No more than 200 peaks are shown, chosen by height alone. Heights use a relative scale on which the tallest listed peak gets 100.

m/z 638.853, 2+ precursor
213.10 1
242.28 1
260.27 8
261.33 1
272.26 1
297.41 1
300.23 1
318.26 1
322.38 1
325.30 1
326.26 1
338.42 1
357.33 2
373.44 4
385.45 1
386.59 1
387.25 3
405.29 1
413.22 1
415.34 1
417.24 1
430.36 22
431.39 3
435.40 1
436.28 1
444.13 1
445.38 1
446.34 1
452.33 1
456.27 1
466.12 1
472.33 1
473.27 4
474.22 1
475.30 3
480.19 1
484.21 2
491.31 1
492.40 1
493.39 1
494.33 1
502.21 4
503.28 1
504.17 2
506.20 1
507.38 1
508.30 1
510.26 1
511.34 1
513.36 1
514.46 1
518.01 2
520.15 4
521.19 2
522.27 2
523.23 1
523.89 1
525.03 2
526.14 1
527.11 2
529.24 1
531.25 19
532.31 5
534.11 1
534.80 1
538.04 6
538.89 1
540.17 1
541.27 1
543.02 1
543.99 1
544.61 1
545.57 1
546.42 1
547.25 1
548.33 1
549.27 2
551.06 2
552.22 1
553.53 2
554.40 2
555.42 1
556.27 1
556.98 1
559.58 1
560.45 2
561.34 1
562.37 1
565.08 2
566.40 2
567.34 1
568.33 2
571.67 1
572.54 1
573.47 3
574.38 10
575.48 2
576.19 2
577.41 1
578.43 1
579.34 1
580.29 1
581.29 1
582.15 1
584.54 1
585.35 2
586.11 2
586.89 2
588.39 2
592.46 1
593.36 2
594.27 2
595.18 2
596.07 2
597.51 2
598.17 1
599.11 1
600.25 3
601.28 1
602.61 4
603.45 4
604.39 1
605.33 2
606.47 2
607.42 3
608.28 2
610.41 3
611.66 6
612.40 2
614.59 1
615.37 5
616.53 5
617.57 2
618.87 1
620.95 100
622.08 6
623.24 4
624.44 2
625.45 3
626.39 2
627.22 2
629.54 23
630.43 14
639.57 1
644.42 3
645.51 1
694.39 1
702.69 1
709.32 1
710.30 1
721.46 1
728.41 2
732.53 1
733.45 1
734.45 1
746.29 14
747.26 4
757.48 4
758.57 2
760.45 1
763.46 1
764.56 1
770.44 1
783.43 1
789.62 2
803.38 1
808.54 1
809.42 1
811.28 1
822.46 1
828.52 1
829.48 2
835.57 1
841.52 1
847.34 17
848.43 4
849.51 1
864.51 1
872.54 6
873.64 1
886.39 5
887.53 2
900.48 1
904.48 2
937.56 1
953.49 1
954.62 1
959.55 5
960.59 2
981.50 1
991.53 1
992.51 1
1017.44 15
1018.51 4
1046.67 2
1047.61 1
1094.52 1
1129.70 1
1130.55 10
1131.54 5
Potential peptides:
  [Acetyl]-STSSDLITGIIK [99%]
PTMs: acetylation on the N-terminus | Explained intensity: 36% | Protein's organism: Magallana gigas
Ions assigned:
260.27	y2+
387.25	b4-H2O+
430.36	y4+
431.39	y4+ isotope
502.21	b5-H2O+
503.28	b5-H2O+ isotope
520.15	b5+
521.19	b5+ isotope
531.25	y5+
532.31	y5+ isotope
574.38	y11++
629.54	prec-H2O++
644.42	y6+
645.51	y6+ isotope
746.29	b7+
747.26	b7+ isotope
757.48	y7+
758.57	y7+ isotope
847.34	b8+
848.43	b8+ isotope
872.54	y8+
873.64	y8+ isotope
886.39	b9-H2O+
887.53	b9-H2O+ isotope
959.55	y9+
960.59	y9+ isotope
1017.44	b10+
1018.51	b10+ isotope
1130.55	b11+
1131.54	b11+ isotope

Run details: The origin of the sample is Magallana gigas. The enzyme used for digestion was trypsin. These are CID spectra. Fragments were measured at unit resolution, so match them within 0.5 m/z.